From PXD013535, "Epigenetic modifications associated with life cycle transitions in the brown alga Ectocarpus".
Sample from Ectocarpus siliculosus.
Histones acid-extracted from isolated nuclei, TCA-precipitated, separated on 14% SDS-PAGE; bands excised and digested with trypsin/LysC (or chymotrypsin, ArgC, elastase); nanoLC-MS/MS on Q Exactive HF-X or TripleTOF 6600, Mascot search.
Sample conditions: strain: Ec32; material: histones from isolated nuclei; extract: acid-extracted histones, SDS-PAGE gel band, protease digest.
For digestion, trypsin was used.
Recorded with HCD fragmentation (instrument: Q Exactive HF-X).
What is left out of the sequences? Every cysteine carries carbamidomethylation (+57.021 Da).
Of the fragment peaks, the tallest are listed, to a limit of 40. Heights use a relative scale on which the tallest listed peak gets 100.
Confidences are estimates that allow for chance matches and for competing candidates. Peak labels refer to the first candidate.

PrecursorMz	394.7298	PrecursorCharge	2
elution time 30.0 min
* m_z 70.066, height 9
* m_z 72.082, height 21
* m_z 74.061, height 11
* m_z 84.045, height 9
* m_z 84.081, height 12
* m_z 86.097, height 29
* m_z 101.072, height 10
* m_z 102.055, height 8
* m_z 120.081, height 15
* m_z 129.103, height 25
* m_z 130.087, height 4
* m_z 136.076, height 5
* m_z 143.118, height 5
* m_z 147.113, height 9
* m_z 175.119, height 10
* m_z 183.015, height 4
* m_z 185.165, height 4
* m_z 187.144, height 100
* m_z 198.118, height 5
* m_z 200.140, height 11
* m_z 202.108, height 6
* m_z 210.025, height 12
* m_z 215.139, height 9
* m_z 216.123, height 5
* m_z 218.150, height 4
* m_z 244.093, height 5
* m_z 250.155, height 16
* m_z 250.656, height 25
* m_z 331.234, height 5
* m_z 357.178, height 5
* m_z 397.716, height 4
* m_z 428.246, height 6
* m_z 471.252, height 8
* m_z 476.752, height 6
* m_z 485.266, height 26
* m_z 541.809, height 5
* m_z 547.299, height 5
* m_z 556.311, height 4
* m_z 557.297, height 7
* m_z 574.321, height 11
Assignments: {"147.113": "y1+", "218.150": "y2+", "331.234": "y3+", "574.321": "y5+", "215.139": "b2+", "129.103": "y1-H2O+", "130.087": "y1-NH3+", "200.140": "y2-H2O+", "428.246": "y4-H2O+", "556.311": "y5-H2O+", "557.297": "y5-NH3+", "74.061": "a1+", "187.144": "a2+", "244.093": "internal-QD", "357.178": "internal-IQD", "84.045": "imm. Q-NH3", "84.081": "imm. K-NH3", "86.097": "imm. L/I", "101.072": "imm. Q"}
Likeliest peptide: TIQDLAK
P(correct): 0.95
PTMs: none
Explained intensity: 57%
Backbone bonds with an ion: 4 of 6
Protein match: Phosphoglycerate kinase (Esi_0007_0171, D8LRT8)
Residues: 31-37
Species: Ectocarpus siliculosus
Residues whose order the peaks leave open: T1-I2, Q3-D4